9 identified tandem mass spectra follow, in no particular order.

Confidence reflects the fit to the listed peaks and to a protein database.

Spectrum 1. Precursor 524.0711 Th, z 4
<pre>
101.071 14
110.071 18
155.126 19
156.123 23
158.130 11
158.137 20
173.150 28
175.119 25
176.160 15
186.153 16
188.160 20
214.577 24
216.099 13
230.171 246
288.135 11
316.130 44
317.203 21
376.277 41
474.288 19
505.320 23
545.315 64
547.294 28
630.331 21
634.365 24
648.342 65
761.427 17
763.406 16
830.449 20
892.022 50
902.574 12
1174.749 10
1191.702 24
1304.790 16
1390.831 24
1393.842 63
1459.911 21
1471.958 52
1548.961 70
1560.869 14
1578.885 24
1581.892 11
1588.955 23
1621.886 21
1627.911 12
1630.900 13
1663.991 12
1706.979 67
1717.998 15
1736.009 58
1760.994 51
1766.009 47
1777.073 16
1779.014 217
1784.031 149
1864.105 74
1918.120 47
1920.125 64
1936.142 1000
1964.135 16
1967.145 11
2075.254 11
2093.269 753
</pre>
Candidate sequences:
* [TMT6plex]-SLDK[TMT6plex]AK[TMT6plex]EEEK[TMT6plex] (90%)
Interpreted peaks: tag ion at 230.171, b1 at 317.203, y1 at 376.277, y2 at 505.320, b3 at 545.315, y3 at 634.365, y4 at 763.406, b4 at 902.574, y6 at 1191.702, b7 at 1459.911, y7 at 1548.961, b8 at 1588.955, y8 at 1663.991, b9 at 1717.998, y9 at 1777.073, prec at 2093.269

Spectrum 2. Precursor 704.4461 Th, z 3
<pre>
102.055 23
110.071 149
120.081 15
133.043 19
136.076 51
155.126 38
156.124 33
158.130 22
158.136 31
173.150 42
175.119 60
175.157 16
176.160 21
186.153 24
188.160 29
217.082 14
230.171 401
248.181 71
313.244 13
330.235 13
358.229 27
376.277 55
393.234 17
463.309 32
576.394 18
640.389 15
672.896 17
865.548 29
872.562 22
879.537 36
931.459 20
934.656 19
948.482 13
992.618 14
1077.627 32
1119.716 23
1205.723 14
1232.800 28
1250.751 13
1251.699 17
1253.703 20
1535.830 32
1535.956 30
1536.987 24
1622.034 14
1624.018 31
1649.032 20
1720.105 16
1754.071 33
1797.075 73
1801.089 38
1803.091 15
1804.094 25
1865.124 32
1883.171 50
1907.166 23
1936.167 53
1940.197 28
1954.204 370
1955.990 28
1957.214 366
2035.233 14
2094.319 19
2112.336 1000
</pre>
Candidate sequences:
* [TMT6plex]-YK[TMT6plex]ELGEK[TMT6plex]LSK[TMT6plex] (90%)
Interpreted peaks: immonium E at 102.055, immonium Y at 136.076, tag ion at 230.171, y1 at 376.277, b1 at 393.234, y2 at 463.309, y3 at 576.394, b3 at 879.537, b4 at 992.618, y6 at 1119.716, y7 at 1232.800, b7 at 1535.956, b8 at 1649.032

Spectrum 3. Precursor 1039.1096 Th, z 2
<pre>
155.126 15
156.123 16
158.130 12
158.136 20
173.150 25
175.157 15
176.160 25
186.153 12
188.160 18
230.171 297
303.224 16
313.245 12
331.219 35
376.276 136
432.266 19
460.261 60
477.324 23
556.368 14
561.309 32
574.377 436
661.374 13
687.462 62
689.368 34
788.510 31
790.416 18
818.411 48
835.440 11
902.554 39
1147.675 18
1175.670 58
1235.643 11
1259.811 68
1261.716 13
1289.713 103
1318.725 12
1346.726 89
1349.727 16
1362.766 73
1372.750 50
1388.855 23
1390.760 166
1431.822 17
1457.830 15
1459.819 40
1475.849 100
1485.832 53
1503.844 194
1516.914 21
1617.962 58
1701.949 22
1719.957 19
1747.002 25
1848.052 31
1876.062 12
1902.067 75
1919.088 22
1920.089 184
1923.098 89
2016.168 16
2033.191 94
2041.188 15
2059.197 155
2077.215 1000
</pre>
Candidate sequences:
* [TMT6plex]-TETQEK[TMT6plex]NTLPTK[TMT6plex] (99%)
Interpreted peaks: tag ion at 230.171, a1 at 303.224, b1 at 331.219, y1 at 376.276, a2 at 432.266, b2 at 460.261, y2 at 477.324, y3-H2O at 556.368, b3 at 561.309, y3 at 574.377, a4 at 661.374, y4 at 687.462, b4 at 689.368, y5 at 788.510, a5 at 790.416, b5 at 818.411, y6 at 902.554, a6 at 1147.675, b6 at 1175.670, y7 at 1259.811, a7 at 1261.716, b7 at 1289.713, a8 at 1362.766, b8-H2O at 1372.750, y8 at 1388.855, b8 at 1390.760, a9 at 1475.849, b9-H2O at 1485.832, b9 at 1503.844, y9 at 1516.914, y10 at 1617.962, b11 at 1701.949, y11 at 1747.002, prec at 2077.215

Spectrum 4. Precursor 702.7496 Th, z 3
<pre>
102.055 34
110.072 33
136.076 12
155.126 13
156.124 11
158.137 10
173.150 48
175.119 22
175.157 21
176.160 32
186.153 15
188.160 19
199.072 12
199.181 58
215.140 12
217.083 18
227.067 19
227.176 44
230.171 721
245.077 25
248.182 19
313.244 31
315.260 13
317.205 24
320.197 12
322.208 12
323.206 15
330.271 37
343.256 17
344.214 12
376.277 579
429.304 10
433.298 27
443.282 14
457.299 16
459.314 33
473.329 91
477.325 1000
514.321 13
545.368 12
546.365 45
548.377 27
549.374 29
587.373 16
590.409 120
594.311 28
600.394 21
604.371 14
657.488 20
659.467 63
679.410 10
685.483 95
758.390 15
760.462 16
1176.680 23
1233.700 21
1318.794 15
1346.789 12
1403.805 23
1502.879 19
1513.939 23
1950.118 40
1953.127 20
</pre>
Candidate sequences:
* [TMT6plex]-SYNPQK[TMT6plex]GIGVMPK[TMT6plex] (99%)
Interpreted peaks: immonium Y at 136.076, tag ion at 230.171, b1 at 317.205, y1 at 376.277, y2 at 473.329, b3 at 594.311, y3 at 604.371, y5 at 760.462, b6 at 1176.680, b7 at 1233.700, a8 at 1318.794, b8 at 1346.789, b9 at 1403.805, b10 at 1502.879

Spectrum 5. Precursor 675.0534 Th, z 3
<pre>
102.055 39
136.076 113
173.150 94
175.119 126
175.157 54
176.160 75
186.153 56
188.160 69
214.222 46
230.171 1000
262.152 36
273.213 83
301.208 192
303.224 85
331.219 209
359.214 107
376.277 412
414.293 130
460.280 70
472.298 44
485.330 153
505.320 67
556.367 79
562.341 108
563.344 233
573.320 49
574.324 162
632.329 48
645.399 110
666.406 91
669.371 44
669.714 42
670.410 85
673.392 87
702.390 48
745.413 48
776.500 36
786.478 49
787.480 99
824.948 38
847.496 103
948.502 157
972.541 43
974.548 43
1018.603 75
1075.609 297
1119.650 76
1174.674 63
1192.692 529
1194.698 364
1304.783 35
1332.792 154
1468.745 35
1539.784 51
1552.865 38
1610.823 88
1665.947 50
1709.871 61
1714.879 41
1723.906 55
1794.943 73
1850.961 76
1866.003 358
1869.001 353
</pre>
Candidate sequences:
* [TMT6plex]-EIC[Carbamidomethyl]LQSQSK[TMT6plex]DK[TMT6plex] (90%)
Interpreted peaks: immonium E at 102.055, tag ion at 230.171, a1 at 331.219, b1 at 359.214, y1 at 376.277, b2 at 472.298, b3 at 632.329, b4 at 745.413

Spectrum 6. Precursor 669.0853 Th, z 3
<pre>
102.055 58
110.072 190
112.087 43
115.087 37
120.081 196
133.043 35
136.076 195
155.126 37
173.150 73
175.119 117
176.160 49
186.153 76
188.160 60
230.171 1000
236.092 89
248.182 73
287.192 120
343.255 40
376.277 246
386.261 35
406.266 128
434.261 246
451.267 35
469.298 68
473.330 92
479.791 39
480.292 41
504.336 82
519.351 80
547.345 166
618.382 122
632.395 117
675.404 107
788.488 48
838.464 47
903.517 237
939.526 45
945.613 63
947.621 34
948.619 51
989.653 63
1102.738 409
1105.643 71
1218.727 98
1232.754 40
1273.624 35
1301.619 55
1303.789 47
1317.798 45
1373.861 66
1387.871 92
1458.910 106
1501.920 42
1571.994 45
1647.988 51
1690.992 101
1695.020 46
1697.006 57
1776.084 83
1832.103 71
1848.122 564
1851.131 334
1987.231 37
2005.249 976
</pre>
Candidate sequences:
* [TMT6plex]-GFIAGIDLK[TMT6plex]QQK[TMT6plex] (99%)
Interpreted peaks: immonium F at 120.081, tag ion at 230.171, b1 at 287.192, y1 at 376.277, a2 at 406.266, b2 at 434.261, y2 at 504.336, a3 at 519.351, b3 at 547.345, b4 at 618.382, y3 at 632.395, b5 at 675.404, b6 at 788.488, b7 at 903.517, y4 at 989.653, y5 at 1102.738, b9 at 1373.861, y8 at 1387.871, y9 at 1458.910, b10 at 1501.920, y10 at 1571.994, prec at 2005.249

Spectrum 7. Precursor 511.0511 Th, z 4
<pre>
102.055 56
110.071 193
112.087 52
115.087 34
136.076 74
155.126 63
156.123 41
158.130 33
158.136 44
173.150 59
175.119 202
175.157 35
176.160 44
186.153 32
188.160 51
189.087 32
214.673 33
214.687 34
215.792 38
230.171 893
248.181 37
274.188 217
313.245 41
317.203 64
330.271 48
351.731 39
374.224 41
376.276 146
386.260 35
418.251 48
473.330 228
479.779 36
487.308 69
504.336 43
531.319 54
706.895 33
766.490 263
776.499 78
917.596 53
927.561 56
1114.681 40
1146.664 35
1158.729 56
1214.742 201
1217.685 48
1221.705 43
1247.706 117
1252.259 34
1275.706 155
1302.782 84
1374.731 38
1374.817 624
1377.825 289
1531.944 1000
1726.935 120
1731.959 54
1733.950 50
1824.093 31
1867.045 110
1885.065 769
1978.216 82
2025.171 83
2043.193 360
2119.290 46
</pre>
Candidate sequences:
* [Acetyl]-MK[TMT6plex]EEK[TMT6plex]EHRPK[TMT6plex] (90%)
Interpreted peaks: immonium E at 102.055, immonium H at 110.071, immonium R-NH3 at 112.087, tag ion at 230.171, y1 at 376.276, y2 at 473.330, b2 at 531.319, y4 at 766.490, b5 at 1146.664, a6 at 1247.706, b6 at 1275.706

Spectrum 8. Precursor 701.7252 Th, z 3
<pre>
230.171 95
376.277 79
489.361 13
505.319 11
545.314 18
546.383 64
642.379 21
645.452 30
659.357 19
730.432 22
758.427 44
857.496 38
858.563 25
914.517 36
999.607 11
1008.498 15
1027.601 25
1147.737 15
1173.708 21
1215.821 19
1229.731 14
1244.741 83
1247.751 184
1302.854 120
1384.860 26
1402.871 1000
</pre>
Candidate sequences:
* [TMT6plex]-AQQSYNSIVQIHEK[TMT6plex] (90%)
Interpreted peaks: tag ion at 230.171, y1 at 376.277, y2 at 505.319, y3 at 642.379, b7 at 1008.498

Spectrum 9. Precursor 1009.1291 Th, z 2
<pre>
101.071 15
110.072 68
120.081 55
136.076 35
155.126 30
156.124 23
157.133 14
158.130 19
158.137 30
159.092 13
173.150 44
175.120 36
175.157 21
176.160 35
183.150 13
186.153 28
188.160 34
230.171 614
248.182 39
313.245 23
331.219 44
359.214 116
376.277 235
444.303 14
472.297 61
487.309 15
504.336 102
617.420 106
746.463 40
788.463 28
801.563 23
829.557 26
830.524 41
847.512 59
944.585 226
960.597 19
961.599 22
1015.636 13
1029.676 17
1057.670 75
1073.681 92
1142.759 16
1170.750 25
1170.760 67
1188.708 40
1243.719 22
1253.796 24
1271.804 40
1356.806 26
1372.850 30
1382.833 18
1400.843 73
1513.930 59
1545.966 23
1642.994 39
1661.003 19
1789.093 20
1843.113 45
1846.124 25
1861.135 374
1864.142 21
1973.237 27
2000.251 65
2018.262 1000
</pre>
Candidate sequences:
* [TMT6plex]-ELK[TMT6plex]DLLTELQK[TMT6plex] (99%)
Interpreted peaks: immonium Q at 101.071, tag ion at 230.171, a1 at 331.219, b1 at 359.214, y1 at 376.277, a2 at 444.303, b2 at 472.297, y2-NH3 at 487.309, y2 at 504.336, y3 at 617.420, y4 at 746.463, a3 at 801.563, b3 at 829.557, y5 at 847.512, b4 at 944.585, y6 at 960.597, y6 13C at 961.599, a5 at 1029.676, b5 at 1057.670, y7 at 1073.681, a6 at 1142.759, b6 at 1170.750, y8 at 1188.708, b7-H2O at 1253.796, b7 at 1271.804, a8 at 1372.850, b8-H2O at 1382.833, b8 at 1400.843, b9 at 1513.930, y9 at 1545.966

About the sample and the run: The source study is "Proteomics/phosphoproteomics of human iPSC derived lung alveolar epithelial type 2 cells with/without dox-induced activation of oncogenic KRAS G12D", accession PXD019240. Taxon: Homo sapiens. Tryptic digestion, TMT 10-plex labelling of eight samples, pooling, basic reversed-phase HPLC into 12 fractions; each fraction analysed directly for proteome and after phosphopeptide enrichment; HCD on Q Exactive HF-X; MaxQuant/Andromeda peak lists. The digesting enzyme was trypsin. Spectra from Q Exactive HF-X. The peak lists were processed by MaxQuant, which moves fragments of known charge to their 1+ m/z.